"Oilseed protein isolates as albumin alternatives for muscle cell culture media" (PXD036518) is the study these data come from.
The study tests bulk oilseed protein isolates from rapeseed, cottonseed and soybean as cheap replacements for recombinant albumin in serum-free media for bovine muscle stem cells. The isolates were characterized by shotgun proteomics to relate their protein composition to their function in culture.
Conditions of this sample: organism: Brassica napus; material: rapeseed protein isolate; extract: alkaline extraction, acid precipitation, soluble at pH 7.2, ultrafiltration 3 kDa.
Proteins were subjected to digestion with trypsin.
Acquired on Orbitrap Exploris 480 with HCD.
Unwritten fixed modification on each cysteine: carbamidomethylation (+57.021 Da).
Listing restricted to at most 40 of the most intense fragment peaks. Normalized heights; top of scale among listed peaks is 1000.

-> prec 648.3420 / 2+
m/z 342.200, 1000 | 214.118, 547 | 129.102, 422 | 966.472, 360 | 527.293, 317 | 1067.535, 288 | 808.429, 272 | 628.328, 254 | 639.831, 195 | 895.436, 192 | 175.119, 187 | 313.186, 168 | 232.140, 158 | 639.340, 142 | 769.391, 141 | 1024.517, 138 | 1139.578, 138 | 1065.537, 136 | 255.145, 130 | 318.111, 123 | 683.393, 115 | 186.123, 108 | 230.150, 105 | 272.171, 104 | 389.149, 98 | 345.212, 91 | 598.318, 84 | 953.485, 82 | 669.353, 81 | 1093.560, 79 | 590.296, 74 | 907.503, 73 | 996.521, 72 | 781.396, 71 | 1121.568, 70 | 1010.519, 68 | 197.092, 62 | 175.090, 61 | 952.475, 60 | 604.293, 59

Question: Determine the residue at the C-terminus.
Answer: R (arginine).

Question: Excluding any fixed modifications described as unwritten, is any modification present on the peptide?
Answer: Nope.

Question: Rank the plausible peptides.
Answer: VNVANDRPSAPR
Match confidence: 0.99

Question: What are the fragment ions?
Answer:
* 175.119 = y1
* 186.123 = a2
* 197.092 = b2-NH3
* 214.118 = b2
* 255.145 = y2-NH3
* 272.171 = y2
* 313.186 = b3
* 342.200 = y6++
* 527.293 = y5
* 590.296 = y11-NH3++
* 639.340 = precursor-H2O++
* 639.831 = precursor-NH3++
* 683.393 = y6
* 769.391 = b7
* 781.396 = y7-NH3
* 895.436 = y8-NH3
* 953.485 = b9
* 966.472 = y9-NH3
* 996.521 = a10
* 1024.517 = b10
* 1065.537 = y10-NH3
* 1121.568 = b11

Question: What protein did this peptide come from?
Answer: RRM domain-containing protein (HID58_028808, A0ABQ8CC75, Brassica napus), residues 109 to 120 (not unique: other genes encoding it, 4).